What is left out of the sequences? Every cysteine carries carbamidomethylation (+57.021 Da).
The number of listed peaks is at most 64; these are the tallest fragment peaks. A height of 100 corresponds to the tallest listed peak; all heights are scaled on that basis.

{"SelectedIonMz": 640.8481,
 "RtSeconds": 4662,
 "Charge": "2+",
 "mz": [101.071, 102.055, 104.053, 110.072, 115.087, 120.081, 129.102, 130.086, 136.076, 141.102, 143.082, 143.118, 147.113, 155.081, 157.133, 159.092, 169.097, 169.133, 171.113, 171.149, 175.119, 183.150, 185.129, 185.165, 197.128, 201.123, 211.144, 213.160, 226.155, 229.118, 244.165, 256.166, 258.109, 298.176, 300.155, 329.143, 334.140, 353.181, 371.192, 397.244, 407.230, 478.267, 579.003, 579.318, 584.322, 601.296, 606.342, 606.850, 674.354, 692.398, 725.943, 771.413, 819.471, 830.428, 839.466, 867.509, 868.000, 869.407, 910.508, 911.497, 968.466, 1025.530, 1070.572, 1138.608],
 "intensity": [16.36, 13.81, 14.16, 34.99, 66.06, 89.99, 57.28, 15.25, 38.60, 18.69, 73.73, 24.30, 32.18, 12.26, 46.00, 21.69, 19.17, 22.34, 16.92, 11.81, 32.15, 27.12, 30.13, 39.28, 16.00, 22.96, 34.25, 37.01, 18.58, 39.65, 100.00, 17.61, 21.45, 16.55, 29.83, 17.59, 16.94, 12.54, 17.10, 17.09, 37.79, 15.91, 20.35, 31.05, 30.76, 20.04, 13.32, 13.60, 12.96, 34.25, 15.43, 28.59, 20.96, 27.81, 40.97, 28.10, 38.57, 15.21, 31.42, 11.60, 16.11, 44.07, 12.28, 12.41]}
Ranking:
1) AALDAFLTAYPK, probability 99%
Modified residues: none | Molecular formula: C61H93N13O17 | Calculated monoisotopic mass: 1279.6812 Da | Precursor mass error: +0.3 ppm | Backbone bonds with an ion: 10 of 11 | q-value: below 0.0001 | Source protein: Transglycosylase SLT domain protein (MXAN_4034, Q1D560) | Residues: 379-390 | Neutral mass: 1279.682 Da
Assignments: 147.113 (y_1), 244.165 (y_2), 407.230 (y_3), 478.267 (y_4), 579.318 (y_5), 692.398 (y_6), 839.466 (y_7), 910.508 (y_8), 1025.530 (y_9), 1138.608 (y_10), 143.082 (b_2), 256.166 (b_3), 371.192 (b_4), 129.102 (y_1-18), 130.086 (y_1-17), 226.155 (y_2-18), 353.181 (b_4-18), 115.087 (a_2), 300.155 (internal ALD), 334.140 (internal DAF), 120.081 (immonium F), 136.076 (immonium Y)

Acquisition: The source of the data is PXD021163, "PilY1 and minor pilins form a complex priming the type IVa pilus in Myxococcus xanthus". The sample comes from Myxococcus xanthus DK 1622. Sample details: strain: DK1622 derivative. Proteolysis was carried out with trypsin. Instrument = Q Exactive.